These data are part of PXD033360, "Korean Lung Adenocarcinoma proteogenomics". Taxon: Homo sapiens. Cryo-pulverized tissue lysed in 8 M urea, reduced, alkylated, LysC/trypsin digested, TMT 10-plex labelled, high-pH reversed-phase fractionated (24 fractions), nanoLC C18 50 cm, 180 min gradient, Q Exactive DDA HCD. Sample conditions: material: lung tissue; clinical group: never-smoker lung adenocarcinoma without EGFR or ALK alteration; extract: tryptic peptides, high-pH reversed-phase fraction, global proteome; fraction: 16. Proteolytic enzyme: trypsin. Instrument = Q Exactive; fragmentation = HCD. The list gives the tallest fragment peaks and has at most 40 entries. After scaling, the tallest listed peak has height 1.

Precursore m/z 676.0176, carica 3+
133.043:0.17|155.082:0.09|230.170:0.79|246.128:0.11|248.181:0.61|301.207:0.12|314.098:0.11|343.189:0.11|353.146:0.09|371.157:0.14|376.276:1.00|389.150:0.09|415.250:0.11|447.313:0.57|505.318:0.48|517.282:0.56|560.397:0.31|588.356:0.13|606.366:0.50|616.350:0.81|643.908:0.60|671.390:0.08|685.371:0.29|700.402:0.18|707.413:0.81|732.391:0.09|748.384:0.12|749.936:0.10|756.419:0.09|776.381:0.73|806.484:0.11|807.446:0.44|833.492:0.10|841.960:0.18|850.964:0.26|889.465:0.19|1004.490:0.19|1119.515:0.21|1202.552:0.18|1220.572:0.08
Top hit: (+229.16)-ASEVC(+57.02)LDDTVTTEK(+229.16) (0.99)
Formula: C79[13C]8H146N18[15N]2O32S
Calculated mass: 2025.0342 Da
Precursor mass error: -1.6 ppm
Bond coverage: 12 of 13
From protein: Nischarin (NISCH, Q9Y2I1)
Residues: 432-445
Fragment matches:
mz,ion
133.043,imm(C(cam))
230.170,cleaved tag
301.207,b1
376.276,y1
389.150,int EVC(+57.02)
505.318,y2
517.282,b3
588.356,y3-H2O
606.366,y3
616.350,b4
707.413,y4
748.384,a5
776.381,b5
806.484,y5
889.465,b6
1004.490,b7
1119.515,b8
1202.552,b9-H2O
1220.572,b9